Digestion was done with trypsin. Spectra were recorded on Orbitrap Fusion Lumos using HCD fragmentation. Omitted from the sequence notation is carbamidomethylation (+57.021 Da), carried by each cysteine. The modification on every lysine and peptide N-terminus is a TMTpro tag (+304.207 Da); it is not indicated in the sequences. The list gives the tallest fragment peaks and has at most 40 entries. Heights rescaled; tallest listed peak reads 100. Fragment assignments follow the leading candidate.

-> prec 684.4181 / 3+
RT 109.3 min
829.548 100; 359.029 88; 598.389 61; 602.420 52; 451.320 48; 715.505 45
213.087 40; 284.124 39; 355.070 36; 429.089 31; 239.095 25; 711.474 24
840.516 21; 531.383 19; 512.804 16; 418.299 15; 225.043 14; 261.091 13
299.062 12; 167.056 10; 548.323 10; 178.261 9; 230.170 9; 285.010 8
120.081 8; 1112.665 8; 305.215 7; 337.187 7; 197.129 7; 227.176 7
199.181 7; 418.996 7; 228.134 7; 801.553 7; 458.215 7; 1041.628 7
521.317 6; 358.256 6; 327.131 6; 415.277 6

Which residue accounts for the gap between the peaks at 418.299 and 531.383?
A residue mass of 113.084, that of leucine or isoleucine (L/I), matches the observed gap of 113.084.

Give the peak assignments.
451.32 y1 +K
598.39 y2 +F
711.47 y3 +L
840.52 y4 +E
418.30 b1 +L
531.38 b2 +L
602.42 b3 +A
715.51 b4 +L
829.55 b5 +N
1041.63 b7 +PD
1112.67 b8 +A
801.55 a5
213.09 int. PD
228.13 int. LN
284.12 int. PDA
327.13 int. NPD
120.08 F immonium
305.22 tag ion

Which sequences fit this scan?
  LLALNPDAVELFK 0.99

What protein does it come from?
Ubiquitin-associated domain-containing protein 1 (Ubac1, Q8VDI7), residues 166 to 178.

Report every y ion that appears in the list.
y1, y2, y3 and y4.

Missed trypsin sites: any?
Missed cleavages: none.